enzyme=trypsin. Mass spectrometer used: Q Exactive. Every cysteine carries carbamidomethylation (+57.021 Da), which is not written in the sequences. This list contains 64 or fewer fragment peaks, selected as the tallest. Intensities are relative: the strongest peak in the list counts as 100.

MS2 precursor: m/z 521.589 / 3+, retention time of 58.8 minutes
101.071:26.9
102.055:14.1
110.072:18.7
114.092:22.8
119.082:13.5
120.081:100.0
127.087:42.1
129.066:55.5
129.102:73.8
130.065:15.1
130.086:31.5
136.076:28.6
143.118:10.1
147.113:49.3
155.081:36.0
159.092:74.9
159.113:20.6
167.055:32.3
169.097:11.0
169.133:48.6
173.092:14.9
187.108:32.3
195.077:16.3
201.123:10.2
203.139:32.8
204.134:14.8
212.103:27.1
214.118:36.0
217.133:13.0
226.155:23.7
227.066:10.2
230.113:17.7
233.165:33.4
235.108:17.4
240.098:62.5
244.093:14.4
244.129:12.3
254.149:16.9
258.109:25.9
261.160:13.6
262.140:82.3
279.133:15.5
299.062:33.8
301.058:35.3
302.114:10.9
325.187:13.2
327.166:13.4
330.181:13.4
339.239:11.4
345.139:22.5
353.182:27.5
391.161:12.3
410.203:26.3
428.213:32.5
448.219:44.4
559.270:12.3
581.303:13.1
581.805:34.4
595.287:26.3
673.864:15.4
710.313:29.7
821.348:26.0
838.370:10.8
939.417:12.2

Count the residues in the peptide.
Number of residues: 13.

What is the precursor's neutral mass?
With 1.00728 as the proton mass, (m/z − 1.00728) × 3 = 1561.745 Da.

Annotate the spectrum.
ion	m/z
y1 +K	147.11
y2 +D	262.14
y3 +W	448.22
y4 +F	595.29
y5 +D	710.31
y6 +Q	838.37
y7 +T	939.42
b2 +EQ	258.11
b4 +LG	428.21
y1-H2O	129.10
y1-NH3	130.09
y2-H2O	244.13
y6-NH3	821.35
y9-H2O^2	559.27
b2-H2O	240.10
b3-H2O	353.18
b4-H2O	410.20
a1	102.06
a2	230.11
int(GP-CO)	127.09
int(GP)	155.08
int(VT)	201.12
int(QD)	244.09
int(GPV)	254.15
int(WD)	302.11
int(TQD)	345.14
int(QDF)	391.16
immonium Q	101.07
immonium F	120.08
immonium W	159.09

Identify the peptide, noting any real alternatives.
EQLGPVTQDFWDK
ID confidence: secure
Alternatives: none

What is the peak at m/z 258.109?
At m/z 258.109 the ion is b2, which denotes the first 2 residues (EQ), charge 1+.

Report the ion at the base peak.
Assignment for m/z 120.081: immonium F, i.e. the immonium ion of phenylalanine.

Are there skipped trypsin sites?
No site was missed.